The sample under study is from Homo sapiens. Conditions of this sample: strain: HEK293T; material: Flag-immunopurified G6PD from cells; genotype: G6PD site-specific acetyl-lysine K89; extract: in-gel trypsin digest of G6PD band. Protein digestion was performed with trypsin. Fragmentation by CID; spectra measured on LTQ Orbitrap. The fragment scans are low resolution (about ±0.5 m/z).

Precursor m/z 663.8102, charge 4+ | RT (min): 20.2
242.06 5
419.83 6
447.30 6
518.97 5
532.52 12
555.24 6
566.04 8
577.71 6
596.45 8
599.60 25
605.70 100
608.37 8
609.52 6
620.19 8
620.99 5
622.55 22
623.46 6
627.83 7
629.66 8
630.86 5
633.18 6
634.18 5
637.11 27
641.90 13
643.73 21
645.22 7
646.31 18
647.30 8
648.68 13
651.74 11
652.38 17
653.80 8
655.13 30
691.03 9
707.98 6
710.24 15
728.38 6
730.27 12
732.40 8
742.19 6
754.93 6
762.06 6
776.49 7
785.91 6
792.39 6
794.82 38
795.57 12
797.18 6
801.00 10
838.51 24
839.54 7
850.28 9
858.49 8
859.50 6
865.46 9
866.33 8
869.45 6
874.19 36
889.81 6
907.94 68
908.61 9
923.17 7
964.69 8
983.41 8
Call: KP(ox)GMFFNPEESELDLTYGN(deam)RYK (45%) / KPGM(ox)FFNPEESELDLTYGN(deam)RYK (30%)
Same sequence; the site is what is uncertain.
Measured neutral mass: 2651.212 Da
Fragment annotation (best match):
* 622.55 = y(10)++
* 730.27 = y(12)++
* 794.82 = y(13)++
* 907.94 = y(15)++
* 605.70 = y(15)+++
* 643.73 = y(16)+++
* 242.06 = b(2)
* 838.51 = b(7)
* 762.06 = b(13)++
* 839.54 = b(7) isotope